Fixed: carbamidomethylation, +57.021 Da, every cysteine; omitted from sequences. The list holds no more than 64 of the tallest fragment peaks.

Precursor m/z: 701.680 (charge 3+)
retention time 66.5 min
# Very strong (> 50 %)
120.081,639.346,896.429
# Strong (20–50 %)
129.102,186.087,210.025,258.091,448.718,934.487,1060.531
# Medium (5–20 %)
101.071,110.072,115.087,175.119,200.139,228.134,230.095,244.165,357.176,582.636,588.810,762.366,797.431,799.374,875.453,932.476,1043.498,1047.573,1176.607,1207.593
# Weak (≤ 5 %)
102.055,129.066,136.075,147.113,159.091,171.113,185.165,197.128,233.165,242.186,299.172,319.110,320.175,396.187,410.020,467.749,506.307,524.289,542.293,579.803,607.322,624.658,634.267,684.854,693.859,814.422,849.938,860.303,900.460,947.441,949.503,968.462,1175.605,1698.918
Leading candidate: IKEEDFLGQFPCPPNSPK
Confidence: very strong, 99%
Also possible: none found
Mods: only the fixed ones; Formula: C95H143N23O29S; Bond coverage: 11 of 17; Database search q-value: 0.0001; Organism: Mus musculus; Order not shown by the fragments: I1-K2, E3-F6, P14-S16
Assignments:
101.071 → imm(Q)
102.055 → imm(E)
120.081 → imm(F)
129.102 → y1-H2O
147.113 → y1
171.113 → internal LG
186.087 → internal GQ
230.095 → internal PC-CO
242.186 → b2
244.165 → y2
258.091 → internal PC
299.172 → internal LGQ
320.175 → y6 2+
396.187 → internal PPNS
448.718 → y8 2+
542.293 → y5
639.346 → y6
762.366 → b6
799.374 → y7
875.453 → b7
896.429 → y8
932.476 → b8
1043.498 → y9
1060.531 → b9
1207.593 → b10
Probably co-isolated: NLELHYQAFLR (2+, m/z 702.38): y1 175.119, b2 228.134, b3 357.176, y4 506.307, b5 607.322, y6 797.431, y7 934.487, y8 1047.573

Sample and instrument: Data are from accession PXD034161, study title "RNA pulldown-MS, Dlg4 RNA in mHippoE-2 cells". The sample is from Mus musculus. Recorded for this sample: strain: mHippoE-2; material: hippocampal cell line lysate; extract: RNA pulldown, streptavidin-agarose, biotin elution. Protein digestion was performed with trypsin. MS/MS acquired on Q Exactive HF.